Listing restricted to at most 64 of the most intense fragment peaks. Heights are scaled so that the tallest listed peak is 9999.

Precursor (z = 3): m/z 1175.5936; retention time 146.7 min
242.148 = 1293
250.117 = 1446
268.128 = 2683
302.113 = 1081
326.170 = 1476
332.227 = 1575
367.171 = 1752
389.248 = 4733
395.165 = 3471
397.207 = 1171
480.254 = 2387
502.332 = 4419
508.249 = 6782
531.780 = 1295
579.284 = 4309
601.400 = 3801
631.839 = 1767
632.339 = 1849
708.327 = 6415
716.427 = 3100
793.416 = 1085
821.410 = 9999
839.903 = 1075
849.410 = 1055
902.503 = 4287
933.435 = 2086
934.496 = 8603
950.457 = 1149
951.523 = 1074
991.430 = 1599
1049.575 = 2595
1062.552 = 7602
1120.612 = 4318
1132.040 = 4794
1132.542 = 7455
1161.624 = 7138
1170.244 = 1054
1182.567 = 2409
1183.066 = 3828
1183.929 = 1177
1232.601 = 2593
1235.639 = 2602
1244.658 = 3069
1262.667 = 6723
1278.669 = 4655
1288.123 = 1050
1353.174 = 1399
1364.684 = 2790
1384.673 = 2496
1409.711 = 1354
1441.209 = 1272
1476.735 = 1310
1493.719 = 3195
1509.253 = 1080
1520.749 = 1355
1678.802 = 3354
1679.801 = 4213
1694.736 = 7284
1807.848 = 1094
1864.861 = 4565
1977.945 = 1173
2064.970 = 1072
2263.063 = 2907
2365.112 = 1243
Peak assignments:
242.148  internal LQ
302.113  internal WD
332.227  y3
367.171  a4
389.248  y4
395.165  b4
480.254  a5
502.332  y5
508.249  b5
531.780  b10²⁺
579.284  b6
601.400  y6
631.839  b12²⁺
632.339  b12²⁺ isotope
708.327  b7
716.427  y7
793.416  a8
821.410  b8
839.903  y15²⁺
902.503  y8
934.496  b9
1049.575  y9
1062.552  b10
1120.612  y10
1132.040  y21²⁺
1132.542  y21²⁺ isotope
1161.624  b11
1182.567  y22²⁺
1183.066  y22²⁺ isotope
1235.639  y11
1244.658  b12-H2O
1262.667  b12
1364.684  y12
1493.719  y13
1509.253  y28²⁺
1678.802  y15
1679.801  y15 isotope
1807.848  y16
1864.861  y17
1977.945  y18
2064.970  y19
2263.063  y21
Sequence: GAEHLAELLQVTPTSLGEGQEEDAFWDVLGGKK [99%]
Modifications: none; Calculated monoisotopic mass: 3523.7471 Da; Precursor mass error: +3.4 ppm; Protein match: Gelsolin (GSN, A0A671U3D8); Taxon: Sparus aurata; Measured neutral mass: 3523.759 Da

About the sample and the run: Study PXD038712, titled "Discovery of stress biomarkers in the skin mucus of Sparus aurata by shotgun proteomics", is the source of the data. Sample: Sparus aurata. Experimental condition: material: skin mucus; treatment: hypoxia. Cleavage enzyme: trypsin. Instrument: Q Exactive.